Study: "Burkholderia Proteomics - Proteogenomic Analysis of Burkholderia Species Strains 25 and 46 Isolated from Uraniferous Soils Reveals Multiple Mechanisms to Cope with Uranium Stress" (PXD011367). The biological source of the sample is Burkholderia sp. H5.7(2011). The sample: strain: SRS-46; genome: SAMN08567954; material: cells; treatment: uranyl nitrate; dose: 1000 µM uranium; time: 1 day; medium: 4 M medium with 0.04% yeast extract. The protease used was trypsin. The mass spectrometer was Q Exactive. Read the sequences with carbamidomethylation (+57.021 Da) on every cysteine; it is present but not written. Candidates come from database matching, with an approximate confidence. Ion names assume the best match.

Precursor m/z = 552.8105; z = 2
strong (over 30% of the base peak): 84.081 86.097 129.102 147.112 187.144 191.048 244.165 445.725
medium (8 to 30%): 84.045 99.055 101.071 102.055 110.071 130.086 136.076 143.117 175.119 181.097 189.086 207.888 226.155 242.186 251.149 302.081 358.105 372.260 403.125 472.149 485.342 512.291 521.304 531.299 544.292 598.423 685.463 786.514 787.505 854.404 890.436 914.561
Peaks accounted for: 147.112: y1+, 244.165: y2+, 372.260: y3+, 485.342: y4+, 598.423: y5+, 685.463: y6+, 786.514: y7+, 914.561: y8+, 191.048: b1+, 129.102: y1-H2O+, 130.086: y1-NH3+, 226.155: y2-H2O+, 302.081: b2-NH3+, 403.125: b3-NH3+, 544.292: precursor-NH3++, 189.086: int TS, 242.186: int LK, 84.045: imm. Q-NH3, 84.081: imm. K-NH3, 86.097: imm. L/I, 101.071: imm. Q
Match: (carb)-M(ox)QTSLLKPK
Confidence: fairly confident, 90%
Modified residues: carbamylation on the N-terminus and oxidation on M1
Matched intensity: 66%
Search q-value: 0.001
Neutral mass: 1103.606 Da
Stretches of unproven order: none